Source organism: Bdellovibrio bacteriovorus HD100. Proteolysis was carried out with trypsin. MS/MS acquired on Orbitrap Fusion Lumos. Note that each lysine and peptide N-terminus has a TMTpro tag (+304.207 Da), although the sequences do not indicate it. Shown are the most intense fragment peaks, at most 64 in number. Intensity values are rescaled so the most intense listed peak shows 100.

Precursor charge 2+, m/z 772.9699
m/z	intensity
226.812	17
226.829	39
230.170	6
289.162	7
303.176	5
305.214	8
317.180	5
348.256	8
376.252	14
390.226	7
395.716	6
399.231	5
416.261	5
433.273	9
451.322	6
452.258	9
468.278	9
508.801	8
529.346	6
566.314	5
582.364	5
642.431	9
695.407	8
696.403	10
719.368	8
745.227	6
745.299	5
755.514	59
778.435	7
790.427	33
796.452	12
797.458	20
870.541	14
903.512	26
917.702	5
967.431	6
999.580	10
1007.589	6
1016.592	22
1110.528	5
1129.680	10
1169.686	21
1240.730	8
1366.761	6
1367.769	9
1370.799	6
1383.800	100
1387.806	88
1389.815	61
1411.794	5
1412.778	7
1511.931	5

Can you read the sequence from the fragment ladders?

The precursor at m/z 772.9699, charge 2+, has a neutral mass of 1543.925 Da.

y ladder as read from the C-terminus, with water plus a proton (19.018) as the base:
y ion 303.176: +284.158 = a gap that could be Q + R
y ion 416.261: +113.085 = L/I
y ion 529.346: +113.085 = L/I
y ion 642.431: +113.085 = L/I
y ion 755.514: +113.083 = L/I
y ion 870.541: +115.027 = D
y ion 999.580: +129.039 = E
y ion 1169.686: +170.106 = a gap that could be A + V, or G + L/I
End of the y ladder to MH+: 375.25 = A with the terminal +304.21

b series, read from the N-terminus, beginning at a proton (1.007):
b1 376.252: +375.245 = A with the terminal +304.21
b2 433.273: +57.021 = G
b ion 790.427: +357.154 = an unresolved gap
b ion 903.512: +113.085 = L/I
b ion 1016.592: +113.080 = L/I
b ion 1129.680: +113.088 = L/I

From b 433.273, y 999.580 and the neutral mass: 113.09 = L/I

These steps get as far as AGLEDLLLL[gap 284.158], leaving the gaps open. I and L are not distinguished.

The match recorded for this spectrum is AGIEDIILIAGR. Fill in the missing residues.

The gap of 284.158 is AGR, calculated 284.160.
Calculated mass 1543.926 Da; observed 1543.925 Da.

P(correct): 0.99
Identified fragments: 755.514 -> y7 | 790.427 -> b5 | 903.512 -> b6 | 1016.592 -> b7 | 1169.686 -> y11 | 870.541 -> y8 | 376.252 -> b1 | 1129.680 -> b8 | 999.580 -> y9 | 642.431 -> y6 | 433.273 -> b2 | 348.256 -> a1 | 305.214 -> cleaved tag | 529.346 -> y5 | 416.261 -> y4 | 399.231 -> y4-NH3 | 303.176 -> y3